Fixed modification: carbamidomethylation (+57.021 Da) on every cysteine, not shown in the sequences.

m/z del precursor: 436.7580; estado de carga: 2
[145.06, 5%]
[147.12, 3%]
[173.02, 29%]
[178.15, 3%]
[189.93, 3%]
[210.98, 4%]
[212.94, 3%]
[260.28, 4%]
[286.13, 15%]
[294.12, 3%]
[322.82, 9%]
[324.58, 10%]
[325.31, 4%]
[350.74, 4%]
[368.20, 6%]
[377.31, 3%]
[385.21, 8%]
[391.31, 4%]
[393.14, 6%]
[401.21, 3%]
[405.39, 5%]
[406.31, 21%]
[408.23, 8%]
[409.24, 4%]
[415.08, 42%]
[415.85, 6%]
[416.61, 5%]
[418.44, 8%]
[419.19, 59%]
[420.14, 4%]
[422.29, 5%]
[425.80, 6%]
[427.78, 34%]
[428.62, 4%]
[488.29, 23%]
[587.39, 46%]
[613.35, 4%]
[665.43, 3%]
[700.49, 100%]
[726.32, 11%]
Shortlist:
* (carb)-ELVDILK: 0.90
Mods: carbamylation on the N-terminus | Formula: C39H69N9O13 | Calculated mass: 871.5015 Da | Precursor error: -0.0 ppm | Backbone bonds with an ion: 5 of 6 | Taxon: Bacillus subtilis
Explained peaks: a1 (145.06) | y1 (147.12) | b1 (173.02) | y2 (260.28) | b2 (286.13) | y6++ (350.74) | b3 (385.21) | parent-H2O++ (427.78) | y4 (488.29) | y5 (587.39) | b5 (613.35) | y6 (700.49) | b6 (726.32)

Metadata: Material from Bacillus subtilis subsp. subtilis str. 168 was analysed. Sample details: strain: 168 trp+; material: cells; extract: Lys-C digest; method: LTQ Orbitrap Elite, CID. Precursors were fragmented using CID. Fragment masses are of low resolution, good to about 0.5 m/z.